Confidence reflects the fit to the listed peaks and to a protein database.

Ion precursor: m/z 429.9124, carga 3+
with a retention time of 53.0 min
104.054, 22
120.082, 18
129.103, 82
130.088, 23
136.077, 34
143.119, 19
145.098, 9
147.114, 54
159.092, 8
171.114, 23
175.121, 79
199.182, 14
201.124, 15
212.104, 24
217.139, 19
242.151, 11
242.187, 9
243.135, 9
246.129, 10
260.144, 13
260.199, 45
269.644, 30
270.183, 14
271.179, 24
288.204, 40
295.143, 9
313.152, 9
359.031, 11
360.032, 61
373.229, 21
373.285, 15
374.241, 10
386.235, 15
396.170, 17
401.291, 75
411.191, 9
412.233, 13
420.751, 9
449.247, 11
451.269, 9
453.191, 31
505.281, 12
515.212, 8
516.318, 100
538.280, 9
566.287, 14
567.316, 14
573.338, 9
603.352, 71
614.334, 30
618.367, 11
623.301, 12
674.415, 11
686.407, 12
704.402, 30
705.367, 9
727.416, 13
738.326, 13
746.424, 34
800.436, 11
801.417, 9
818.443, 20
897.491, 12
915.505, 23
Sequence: MKLPNTSDIIR, probability 98%
PTMs: none; Formula: C55H98N16O17S; Mass error: +10.6 ppm; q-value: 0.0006; Neutral mass: 1286.715 Da
Peak labels:
104.054  imm(M)
175.121  y1
260.144  b2
271.179  y2-NH3
288.204  y2
295.143  PNT-H2O internal
313.152  PNT internal
373.229  b3
401.291  y3
449.247  y8-H2O²⁺
515.212  PNTSD internal
516.318  y4
603.352  y5
704.402  y6
800.436  y7-H2O
801.417  y7-NH3
818.443  y7
897.491  y8-H2O
915.505  y8
Looks chimeric with: LGALMNLK, 2+, precursor 430.26. Ions: y1 147.114, b2 171.114, b3 242.151, y2 260.199, y3 374.241, y4 505.281, y5 618.367

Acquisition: The protease here was trypsin. The fragmentation method was HCD, and the measurements were made on Orbitrap Fusion Lumos.